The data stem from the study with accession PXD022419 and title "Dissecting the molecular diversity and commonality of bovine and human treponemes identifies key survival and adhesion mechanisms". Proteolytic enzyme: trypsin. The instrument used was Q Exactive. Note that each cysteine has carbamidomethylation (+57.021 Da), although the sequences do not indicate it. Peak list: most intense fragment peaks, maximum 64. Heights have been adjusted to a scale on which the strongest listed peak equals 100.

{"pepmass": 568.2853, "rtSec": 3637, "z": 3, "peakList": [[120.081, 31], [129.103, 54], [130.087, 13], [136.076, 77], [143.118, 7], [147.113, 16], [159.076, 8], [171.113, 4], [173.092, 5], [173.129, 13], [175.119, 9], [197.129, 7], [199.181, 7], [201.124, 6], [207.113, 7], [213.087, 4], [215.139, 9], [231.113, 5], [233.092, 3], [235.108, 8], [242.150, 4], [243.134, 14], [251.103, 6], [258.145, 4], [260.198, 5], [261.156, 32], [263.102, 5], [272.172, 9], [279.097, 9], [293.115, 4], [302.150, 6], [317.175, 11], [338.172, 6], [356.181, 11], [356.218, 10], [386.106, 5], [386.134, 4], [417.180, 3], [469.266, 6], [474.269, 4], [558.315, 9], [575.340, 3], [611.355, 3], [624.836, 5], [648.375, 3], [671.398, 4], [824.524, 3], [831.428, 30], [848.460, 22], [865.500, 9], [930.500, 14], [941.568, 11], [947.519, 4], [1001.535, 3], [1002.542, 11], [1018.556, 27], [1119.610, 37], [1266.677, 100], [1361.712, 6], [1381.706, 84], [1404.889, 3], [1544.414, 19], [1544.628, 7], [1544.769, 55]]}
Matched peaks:
1266.677,y10
1381.706,y11
136.076,Y immonium
1544.769,y12
1119.610,y9
120.081,F immonium
831.428,y6-NH3
1018.556,y8
848.460,y6
930.500,y7-NH3
558.315,y4-NH3
272.172,y2
175.119,y1
279.097,int YD
159.076,b2
235.108,int AY
143.118,int AV-CO
207.113,int AY-CO
251.103,int YD-CO
624.836,y10-H2O^2
263.102,int DF
173.092,int TA
474.269,y7^2
171.113,int AV
947.519,y7
671.398,y5-NH3
1001.535,y8-NH3
575.340,y4
Best match: SAYDFTAVCLFRPR (confidence 99%)
Formula: C77H115N21O21S
Calculated mass: 1701.8297 Da
Backbone bonds with an ion: 10 of 13
From protein: tRNA dimethylallyltransferase (miaA, A0A0B7GWJ4)
Location: 197-210
Neutral mass: 1701.834 Da
Order taken from the database: S1-A2, C9-L10, F11-R12